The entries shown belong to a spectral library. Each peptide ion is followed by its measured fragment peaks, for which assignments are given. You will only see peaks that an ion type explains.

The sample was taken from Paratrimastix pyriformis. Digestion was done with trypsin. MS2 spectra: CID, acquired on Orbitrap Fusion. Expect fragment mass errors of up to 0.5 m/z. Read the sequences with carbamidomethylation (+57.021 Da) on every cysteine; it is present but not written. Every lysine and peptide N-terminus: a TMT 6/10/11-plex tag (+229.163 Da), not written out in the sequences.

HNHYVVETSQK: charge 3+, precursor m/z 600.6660
(376.3, 23.1) <y1>
(391.1, 27.3) <b4++>
(440.8, 100.0) <b5++ or y9+++>
(490.1, 38.7) <b6++>
(504.1, 18.1) <y2>
(554.9, 48.9) <b7++>
(591.8, 59.8) <y8++>
(692.3, 13.3) <y4>
(693.3, 7.2) <y4 13C>
(712.6, 19.2) <b10++>
(920.6, 9.0) <y6>
(1019.5, 7.5) <y7>
ID confidence: 99%

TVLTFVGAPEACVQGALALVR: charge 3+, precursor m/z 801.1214
(274.2, 10.5) <y2>
(387.3, 12.8) <y3>
(458.3, 27.8) <y4>
(459.3, 8.3) <y4 13C>
(474.5, 30.1) <b7++>
(571.4, 15.8) <y5>
(572.6, 4.7) <y5 13C>
(642.4, 7.2) <y6>
(644.2, 8.1) <y12++>
(658.5, 11.8) <b11++>
(692.7, 100.0) <y13++>
(699.5, 25.6) <y7>
(700.6, 5.0) <y7 13C>
(756.4, 10.8) <y15++>
(788.2, 8.3) <b13++>
(791.6, 9.1) <b5>
(792.4, 3.8) <b5 13C>
(827.5, 17.0) <y8>
(828.5, 7.2) <y8 13C>
(880.7, 21.2) <b15++>
(890.5, 19.0) <b6>
(891.7, 13.3) <b6 13C>
(916.2, 28.3) <b16++>
(926.5, 9.1) <y9>
(947.6, 7.1) <b7>
(973.0, 30.9) <b17++>
(1018.6, 54.7) <b8>
(1019.5, 44.7) <b8 13C>
(1086.7, 14.2) <y10>
(1087.6, 10.4) <y10 13C>
(1114.6, 46.3) <b20++>
(1157.8, 5.5) <y11>
(1383.9, 13.8) <y13>
(1384.8, 14.5) <y13 13C>
ID confidence: 99%

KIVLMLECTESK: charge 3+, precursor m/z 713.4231
(294.3, 4.0) <b1++>
(350.8, 9.1) <b2++>
(376.3, 12.3) <y1>
(400.4, 29.6) <b3++>
(456.9, 42.1) <b4++>
(463.3, 43.5) <y2>
(464.2, 4.1) <y2 13C>
(522.3, 59.0) <b5++>
(574.3, 4.1) <y3-H2O>
(578.9, 57.8) <b6++>
(592.3, 26.2) <y3>
(593.3, 5.2) <y3 13C>
(643.5, 100.0) <b7++>
(675.4, 3.8) <y4-H2O>
(693.3, 36.5) <y4>
(694.4, 5.3) <y4 13C>
(723.5, 14.8) <b8++>
(774.0, 18.8) <b9++>
(799.6, 5.7) <b3>
(835.4, 3.0) <y5-H2O>
(836.3, 4.4) <y5-NH3>
(838.6, 32.6) <b10++>
(853.5, 40.3) <y5>
(854.6, 5.5) <y5 13C>
(873.1, 3.4) <b11-H2O++>
(882.0, 14.1) <b11++>
(912.7, 9.4) <b4>
(982.5, 24.0) <y6>
(983.5, 6.4) <y6 13C>
(1043.7, 8.1) <b5>
(1095.6, 11.4) <y7>
(1096.5, 3.3) <y7 13C>
(1156.8, 5.3) <b6>
(1226.7, 5.5) <y8>
(1285.9, 7.3) <b7>
(1286.9, 3.2) <b7 13C>
(1339.8, 4.4) <y9>
ID confidence: 99%

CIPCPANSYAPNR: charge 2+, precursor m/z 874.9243
(362.2, 11.6) <a1>
(369.3, 2.6) <y3-NH3>
(386.3, 2.8) <y3>
(390.3, 34.4) <b1>
(457.2, 2.1) <y4>
(475.3, 11.7) <a2>
(503.3, 24.3) <b2>
(504.2, 1.8) <b2 13C>
(707.3, 2.6) <y6>
(732.4, 2.7) <a4>
(760.3, 7.3) <b4>
(821.5, 3.0) <y7>
(829.4, 3.6) <a5>
(866.3, 14.9) <precursor-H2O++>
(928.4, 2.1) <b6>
(989.6, 14.7) <y9>
(1042.5, 2.3) <b7>
(1129.6, 1.5) <b8>
(1149.6, 3.8) <y10>
(1229.6, 4.2) <y11-NH3>
(1246.7, 100.0) <y11>
(1292.7, 4.9) <b9>
(1359.8, 12.3) <y12>
(1360.7, 1.6) <y12 13C>
(1363.7, 11.7) <b10>
(1364.6, 1.5) <b10 13C>
(1574.8, 1.9) <b12>
ID confidence: 99%

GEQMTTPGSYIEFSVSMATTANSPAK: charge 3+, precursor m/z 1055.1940
(376.3, 20.3) <y1>
(544.3, 100.0) <y3 or b3>
(613.4, 10.8) <y4-H2O>
(631.4, 37.7) <y4>
(632.3, 16.0) <y4 13C>
(697.7, 10.2) <b11++>
(727.4, 17.0) <y5-H2O>
(728.3, 27.0) <y5-NH3>
(745.4, 63.4) <y5>
(746.3, 29.9) <y5 13C>
(762.3, 13.7) <b12++>
(776.4, 15.7) <b5>
(798.4, 10.9) <y6-H2O>
(799.4, 19.1) <y6-NH3>
(816.4, 58.3) <y6>
(817.6, 15.4) <y6 13C>
(870.6, 13.7) <b14-H2O++>
(877.4, 82.1) <b6>
(917.5, 22.2) <y7>
(918.6, 10.8) <y7 13C>
(920.1, 30.0) <b15-H2O++>
(1018.5, 27.9) <y8>
(1028.8, 13.4) <b17-H2O++>
(1073.6, 31.9) <b18++>
(1124.1, 14.8) <b19++>
(1166.0, 82.6) <b20-H2O++>
(1201.1, 63.6) <b21-H2O++>
(1267.0, 13.8) <b22++>
(1310.7, 78.8) <y23++ or b23++>
(1523.7, 10.8) <b12>
(1857.0, 15.7) <b15>
ID confidence: 99%